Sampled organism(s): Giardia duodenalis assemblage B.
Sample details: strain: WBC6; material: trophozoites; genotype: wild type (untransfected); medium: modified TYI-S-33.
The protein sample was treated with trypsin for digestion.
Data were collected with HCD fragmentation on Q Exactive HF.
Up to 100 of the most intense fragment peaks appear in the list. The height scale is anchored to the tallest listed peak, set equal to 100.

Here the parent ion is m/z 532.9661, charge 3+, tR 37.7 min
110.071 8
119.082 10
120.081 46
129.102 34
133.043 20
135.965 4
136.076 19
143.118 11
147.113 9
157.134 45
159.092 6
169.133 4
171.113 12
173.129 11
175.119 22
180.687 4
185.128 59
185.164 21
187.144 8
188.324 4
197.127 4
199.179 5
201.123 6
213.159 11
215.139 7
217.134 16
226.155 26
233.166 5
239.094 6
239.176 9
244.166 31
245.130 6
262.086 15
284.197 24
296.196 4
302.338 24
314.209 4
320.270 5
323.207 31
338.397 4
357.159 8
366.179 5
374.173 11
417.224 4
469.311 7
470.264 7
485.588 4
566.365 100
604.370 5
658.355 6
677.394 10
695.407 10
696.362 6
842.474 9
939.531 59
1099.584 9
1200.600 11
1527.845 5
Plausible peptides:
- IAVLTC[Carbamidomethyl]PFEPPKPK [99%]
Calculated mass: 1595.8745 Da; Bond coverage: 10 of 13; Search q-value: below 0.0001; Protein's organism: Giardia duodenalis
Peak assignments: y1 (147.11), y2 (244.17), y4 (469.31), y5 (566.37), y6 (695.41), y7 (842.47), y8 (939.53), y8++ (470.26), y10 (1200.60), b2 (185.13), b3 (284.20), b6 (658.36), y1-H2O (129.10), y2-H2O (226.16), y6-H2O (677.39), a2 (157.13), internal-AV-CO (143.12), internal-AV (171.11), internal-VL-CO (185.16), internal-LT-CO (187.14), internal-LT-H2O (197.13), internal-VL (213.16), internal-LT (215.14), internal-PF-CO (217.13), internal-PF (245.13), internal-TC[Carbamidomethyl] (262.09), internal-VLT-H2O (296.20), internal-VLT (314.21), internal-PPK (323.21), internal-PFE (374.17), Imm-F (120.08), Imm-C(cam) (133.04)